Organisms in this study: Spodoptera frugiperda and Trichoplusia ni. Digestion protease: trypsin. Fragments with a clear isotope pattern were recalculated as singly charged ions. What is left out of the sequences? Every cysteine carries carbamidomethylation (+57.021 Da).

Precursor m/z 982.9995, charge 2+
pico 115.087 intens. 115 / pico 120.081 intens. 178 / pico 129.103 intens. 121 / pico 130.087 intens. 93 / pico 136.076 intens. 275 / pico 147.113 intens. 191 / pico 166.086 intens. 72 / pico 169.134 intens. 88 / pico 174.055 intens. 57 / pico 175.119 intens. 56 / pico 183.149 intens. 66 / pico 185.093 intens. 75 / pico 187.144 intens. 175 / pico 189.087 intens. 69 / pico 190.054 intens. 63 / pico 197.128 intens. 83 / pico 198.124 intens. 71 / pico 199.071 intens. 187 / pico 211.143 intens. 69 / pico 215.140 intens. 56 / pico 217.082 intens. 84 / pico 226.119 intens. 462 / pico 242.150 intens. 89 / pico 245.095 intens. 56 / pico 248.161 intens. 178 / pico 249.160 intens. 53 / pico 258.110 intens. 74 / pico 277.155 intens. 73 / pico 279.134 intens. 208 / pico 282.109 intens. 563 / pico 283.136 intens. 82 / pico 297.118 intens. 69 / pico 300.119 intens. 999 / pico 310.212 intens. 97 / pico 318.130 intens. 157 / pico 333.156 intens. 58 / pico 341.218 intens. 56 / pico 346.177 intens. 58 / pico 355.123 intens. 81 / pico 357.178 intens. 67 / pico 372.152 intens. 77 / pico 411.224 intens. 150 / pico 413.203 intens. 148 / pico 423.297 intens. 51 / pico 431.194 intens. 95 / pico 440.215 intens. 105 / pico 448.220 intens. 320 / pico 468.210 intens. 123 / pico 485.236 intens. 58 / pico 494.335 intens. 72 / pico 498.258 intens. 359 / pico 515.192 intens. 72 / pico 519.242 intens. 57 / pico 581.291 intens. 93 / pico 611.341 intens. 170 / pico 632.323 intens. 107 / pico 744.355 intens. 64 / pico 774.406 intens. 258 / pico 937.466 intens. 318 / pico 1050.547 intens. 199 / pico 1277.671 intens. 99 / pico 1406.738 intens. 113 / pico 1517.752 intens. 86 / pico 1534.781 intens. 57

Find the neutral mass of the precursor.
1963.984 Da, which is the difference m/z − 1.00728 multiplied by 2.

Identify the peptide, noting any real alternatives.
DTTIQENLLYYLSYTK, 99%

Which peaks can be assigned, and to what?
300.12 → b3-H2O
498.26 → y4
937.47 → y7
136.08 → Imm-Y
774.41 → y6
1050.55 → y8
147.11 → y1
199.07 → b2-H2O
248.16 → y2
187.14 → int(TI-CO)
611.34 → y5
318.13 → b3
411.22 → y3
413.20 → b4-H2O
129.10 → y1-H2O
1277.67 → y10
130.09 → y1-NH3
242.15 → int(IQ)
1517.75 → y12-NH3
217.08 → b2
197.13 → int(TI-H2O)
372.15 → int(QEN)
258.11 → int(QE)
277.16 → int(LY)
189.09 → a2
357.18 → int(ENL)
485.24 → int(IQEN)
1534.78 → y12
215.14 → int(TI)
341.22 → int(NLL)
249.16 → int(LY-CO)

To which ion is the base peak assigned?
That's b3-H2O at m/z 300.119, in other words the first 3 residues (DTT), charge 1+ after loss of water.

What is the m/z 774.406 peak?
The signal at m/z 774.406 is annotated y6: the last 6 residues (YLSYTK), charge 1+.

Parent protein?
Telomere length regulation protein TEL2 homolog (LOC118270237, A0A9R0EL76, Spodoptera frugiperda), residues 845 to 860 (other genes whose proteins hold it: 1).